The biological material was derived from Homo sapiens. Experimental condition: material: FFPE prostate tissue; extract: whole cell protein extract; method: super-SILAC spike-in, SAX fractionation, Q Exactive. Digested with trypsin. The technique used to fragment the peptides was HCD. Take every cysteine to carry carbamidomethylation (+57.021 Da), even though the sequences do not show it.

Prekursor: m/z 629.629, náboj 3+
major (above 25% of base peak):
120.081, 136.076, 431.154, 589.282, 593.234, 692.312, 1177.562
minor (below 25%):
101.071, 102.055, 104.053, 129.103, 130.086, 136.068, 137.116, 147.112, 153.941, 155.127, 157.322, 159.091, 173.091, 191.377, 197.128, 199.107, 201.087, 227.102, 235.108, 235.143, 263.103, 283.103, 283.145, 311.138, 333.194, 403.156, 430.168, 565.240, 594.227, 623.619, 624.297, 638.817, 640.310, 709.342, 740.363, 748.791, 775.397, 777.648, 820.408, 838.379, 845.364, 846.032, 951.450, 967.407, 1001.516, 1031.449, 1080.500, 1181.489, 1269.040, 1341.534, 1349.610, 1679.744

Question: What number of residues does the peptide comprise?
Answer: A total of 15 residues.

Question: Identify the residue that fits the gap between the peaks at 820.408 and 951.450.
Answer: It works out to 131.042, which fits methionine (M) (residue mass 131.040).

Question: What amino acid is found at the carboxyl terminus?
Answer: K, lysine.

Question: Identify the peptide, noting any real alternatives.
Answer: QGDFYVPEMKETEWK - 0.99

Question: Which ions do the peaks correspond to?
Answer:
y1: 147.11
y2: 333.19
y5: 692.31
y6: 820.41
y7: 951.45
y8: 1080.50
y9: 1177.56
y9++: 589.28
y10++: 638.82
y1-H2O: 129.10
y1-NH3: 130.09
b3-H2O: 283.10
b4-H2O: 430.17
b4-NH3: 431.15
b5-H2O: 593.23
b5-NH3: 594.23
a1: 101.07
precursor-H2O+++: 623.62
VP internal: 197.13
PE-CO internal: 199.11
PE internal: 227.10
DF-CO internal: 235.11
DF internal: 263.10
FY-CO internal: 283.15
FY internal: 311.14
Imm-E: 102.06
Imm-M: 104.05
Imm-F: 120.08
Imm-Y: 136.08
Imm-W: 159.09

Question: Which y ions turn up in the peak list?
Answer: y1, y2, y5, y6, y7, y8, y9 and y10.